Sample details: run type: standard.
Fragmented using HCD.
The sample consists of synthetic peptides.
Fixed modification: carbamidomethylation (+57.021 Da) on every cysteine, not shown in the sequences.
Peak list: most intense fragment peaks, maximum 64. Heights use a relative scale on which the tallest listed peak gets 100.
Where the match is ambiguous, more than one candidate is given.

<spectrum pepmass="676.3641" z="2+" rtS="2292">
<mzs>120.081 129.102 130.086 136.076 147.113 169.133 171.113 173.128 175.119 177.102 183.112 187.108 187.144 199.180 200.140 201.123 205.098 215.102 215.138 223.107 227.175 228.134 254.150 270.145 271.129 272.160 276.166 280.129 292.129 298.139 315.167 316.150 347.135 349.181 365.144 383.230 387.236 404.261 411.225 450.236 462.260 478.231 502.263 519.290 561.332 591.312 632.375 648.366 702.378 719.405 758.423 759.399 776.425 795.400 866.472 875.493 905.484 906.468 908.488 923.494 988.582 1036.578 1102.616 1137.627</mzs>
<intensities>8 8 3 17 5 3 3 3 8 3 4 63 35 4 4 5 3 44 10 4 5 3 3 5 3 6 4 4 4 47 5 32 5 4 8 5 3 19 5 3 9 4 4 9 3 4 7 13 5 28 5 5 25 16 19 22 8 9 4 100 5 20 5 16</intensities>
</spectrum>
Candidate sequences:
1) DVTIGFSLDRTK	99%
PTMs: none
Formula: C59H98N16O20
Error: -0.5 ppm
Measured neutral mass: 1350.714 Da
Stretches of unproven order: D1-V2, R10-T11
Labelled peaks:
147.113 y1
404.261 y3
519.290 y4
632.375 y5
719.405 y6
866.472 y7
923.494 y8
1036.578 y9
1137.627 y10
215.102 b2
316.150 b3
129.102 y1-H2O
130.086 y1-NH3
387.236 y3-NH3
502.263 y4-NH3
702.378 y6-NH3
905.484 y8-H2O
906.468 y8-NH3
298.139 b3-H2O
411.225 b4-H2O
187.108 a2
171.113 internal-IG
173.128 internal-VT-CO
177.102 internal-GF-CO
183.112 internal-VT-H2O
187.144 internal-TI-CO
201.123 internal-VT
205.098 internal-GF
215.138 internal-TI
254.150 internal-TIG-H2O
272.160 internal-TIG
292.129 internal-GFS
120.081 imm F